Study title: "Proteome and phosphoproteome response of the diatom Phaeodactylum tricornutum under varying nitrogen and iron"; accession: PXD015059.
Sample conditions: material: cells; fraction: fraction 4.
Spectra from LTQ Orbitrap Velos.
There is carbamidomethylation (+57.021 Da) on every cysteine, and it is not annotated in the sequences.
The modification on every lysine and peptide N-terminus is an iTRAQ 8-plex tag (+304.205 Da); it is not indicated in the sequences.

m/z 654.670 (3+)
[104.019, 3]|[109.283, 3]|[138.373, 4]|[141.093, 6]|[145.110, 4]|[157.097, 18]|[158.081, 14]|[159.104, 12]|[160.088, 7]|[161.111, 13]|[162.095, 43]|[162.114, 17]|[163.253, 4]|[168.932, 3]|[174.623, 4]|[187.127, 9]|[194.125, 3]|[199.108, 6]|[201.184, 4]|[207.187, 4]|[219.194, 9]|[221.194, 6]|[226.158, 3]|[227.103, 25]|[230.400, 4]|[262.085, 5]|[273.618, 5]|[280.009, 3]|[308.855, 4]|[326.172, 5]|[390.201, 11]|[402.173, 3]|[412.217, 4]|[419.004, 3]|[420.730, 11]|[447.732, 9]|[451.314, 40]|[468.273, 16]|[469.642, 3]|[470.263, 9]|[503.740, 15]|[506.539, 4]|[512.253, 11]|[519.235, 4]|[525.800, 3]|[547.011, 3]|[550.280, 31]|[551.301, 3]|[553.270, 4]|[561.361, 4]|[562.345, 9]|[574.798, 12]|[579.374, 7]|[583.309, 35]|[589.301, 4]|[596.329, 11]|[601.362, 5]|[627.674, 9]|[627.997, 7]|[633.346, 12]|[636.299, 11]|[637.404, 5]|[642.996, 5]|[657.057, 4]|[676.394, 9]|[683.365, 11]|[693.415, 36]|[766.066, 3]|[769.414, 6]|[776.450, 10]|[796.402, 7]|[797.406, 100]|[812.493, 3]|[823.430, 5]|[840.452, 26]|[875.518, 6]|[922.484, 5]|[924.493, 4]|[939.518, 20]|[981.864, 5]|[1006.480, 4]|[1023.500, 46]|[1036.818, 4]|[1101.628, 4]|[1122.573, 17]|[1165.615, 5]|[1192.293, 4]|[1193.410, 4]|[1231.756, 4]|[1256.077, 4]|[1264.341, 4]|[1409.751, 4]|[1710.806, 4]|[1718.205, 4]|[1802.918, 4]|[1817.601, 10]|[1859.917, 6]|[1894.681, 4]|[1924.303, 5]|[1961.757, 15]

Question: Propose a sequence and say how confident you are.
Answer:
#1 YQSNPEVM(ox)NQK (90%)

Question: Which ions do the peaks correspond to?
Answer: 451.314 [y1] | 579.374 [y2] | 693.415 [y3] | 840.452 [y4] | 420.730 [y4^2] | 939.518 [y5] | 470.263 [y5^2] | 1165.615 [y7] | 583.309 [y7^2] | 468.273 [b1] | 596.329 [b2] | 683.365 [b3] | 797.406 [b4] | 1023.500 [b6] | 1122.573 [b7] | 561.361 [y2-18] | 562.345 [y2-17] | 676.394 [y3-17] | 776.450 [y4-64] | 823.430 [y4-17] | 412.217 [y4-17^2] | 875.518 [y5-64] | 922.484 [y5-17] | 1101.628 [y7-64] | 574.798 [y7-17^2] | 1006.480 [b6-17] | 769.414 [a4] | 633.346 [precursor-64^3] | 199.108 [internal PE-28] | 227.103 [internal PE] | 262.085 [internal M(ox)N] | 326.172 [internal PEV]

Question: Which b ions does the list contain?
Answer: b1, b2, b3, b4, b6 and b7.

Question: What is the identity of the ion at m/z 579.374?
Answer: The signal at m/z 579.374 corresponds to y2, namely the last 2 residues (QK), charge 1+.